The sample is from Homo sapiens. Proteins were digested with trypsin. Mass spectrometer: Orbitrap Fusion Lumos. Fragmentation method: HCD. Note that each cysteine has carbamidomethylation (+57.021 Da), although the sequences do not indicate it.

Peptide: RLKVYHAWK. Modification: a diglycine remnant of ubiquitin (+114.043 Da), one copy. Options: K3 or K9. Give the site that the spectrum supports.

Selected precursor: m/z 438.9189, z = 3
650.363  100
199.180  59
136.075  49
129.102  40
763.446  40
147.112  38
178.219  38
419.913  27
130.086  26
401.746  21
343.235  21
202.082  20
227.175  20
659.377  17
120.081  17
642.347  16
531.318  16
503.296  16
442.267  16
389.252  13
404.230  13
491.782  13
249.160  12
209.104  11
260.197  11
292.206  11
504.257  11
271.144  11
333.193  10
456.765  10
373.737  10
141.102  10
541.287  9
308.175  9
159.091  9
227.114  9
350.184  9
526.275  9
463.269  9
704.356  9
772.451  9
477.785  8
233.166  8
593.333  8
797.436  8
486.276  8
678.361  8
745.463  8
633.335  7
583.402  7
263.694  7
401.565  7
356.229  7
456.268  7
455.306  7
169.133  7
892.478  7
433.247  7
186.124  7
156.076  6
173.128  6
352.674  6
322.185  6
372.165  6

y(1) at 147.112, y(3) at 404.230 and b(7)++ at 491.782: consistent with K3, not with K9. Site = K3; peptide = RLK[+114.0429]VYHAWK.

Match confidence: 0.95
Identified fragments: 136.075 [immonium Y], 129.102 [y(1)-H2O], 147.112 [y(1)], 130.086 [y(1)-NH3], 404.230 [y(3)], 491.782 [b(7)++], 271.144 [y(4)++], 333.193 [y(2)], 541.287 [y(4)], 159.091 [immonium W], 704.356 [y(5)], 456.268 [b(6)++], 433.247 [parent-NH3+++], 352.674 [y(5)++], 372.165 [int(YHA)]